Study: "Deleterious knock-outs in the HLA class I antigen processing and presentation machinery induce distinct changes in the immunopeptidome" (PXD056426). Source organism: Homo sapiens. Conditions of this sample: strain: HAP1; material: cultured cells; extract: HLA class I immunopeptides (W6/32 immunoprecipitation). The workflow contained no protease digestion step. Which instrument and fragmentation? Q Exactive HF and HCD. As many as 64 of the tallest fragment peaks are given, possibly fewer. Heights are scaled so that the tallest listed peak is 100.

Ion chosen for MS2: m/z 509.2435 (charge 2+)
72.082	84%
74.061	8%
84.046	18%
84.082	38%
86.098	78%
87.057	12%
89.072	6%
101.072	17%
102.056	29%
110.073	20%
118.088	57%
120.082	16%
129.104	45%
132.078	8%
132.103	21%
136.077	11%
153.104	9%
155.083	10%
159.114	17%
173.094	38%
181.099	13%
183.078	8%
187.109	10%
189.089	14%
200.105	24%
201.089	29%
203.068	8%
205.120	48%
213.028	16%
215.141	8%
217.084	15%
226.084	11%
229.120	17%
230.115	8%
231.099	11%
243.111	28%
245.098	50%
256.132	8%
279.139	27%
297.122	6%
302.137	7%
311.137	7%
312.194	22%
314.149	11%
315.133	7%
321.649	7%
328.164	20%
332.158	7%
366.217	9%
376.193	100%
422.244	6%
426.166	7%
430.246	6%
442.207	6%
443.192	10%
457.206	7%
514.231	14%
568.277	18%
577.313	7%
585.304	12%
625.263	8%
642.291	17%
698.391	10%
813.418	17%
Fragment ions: 132.103 (y1), 279.139 (y2), 376.193 (y3), 201.089 (b2), 315.133 (b3), 443.192 (b4), 514.231 (b5), 642.291 (b6), 215.141 (y2-CH4SO), 312.194 (y3-CH4SO), 183.078 (b2-H2O), 297.122 (b3-H2O), 426.166 (b4-NH3), 625.263 (b6-NH3), 173.094 (a2), 314.149 (internal-NQA), 328.164 (internal-QAQ), 442.207 (internal-NQAQ), 84.046 (imm. E-H2O), 86.098 (imm. L/I), 87.057 (imm. N), 101.072 (imm. Q), 102.056 (imm. E)
Leading candidate: AENQAQPM[Oxidation]L (near certain, 99%)
Molecular formula: C41H68N12O16S
Monoisotopic mass: 1016.4597 Da
Error: +12.5 ppm
Explained intensity: 41%
Bonds covered: 7 of 8
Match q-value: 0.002
Protein: Protein scribble homolog (SCRIB, Q14160)
Residues: 388-396
Organism: Homo sapiens
Order not shown by the fragments: A1-E2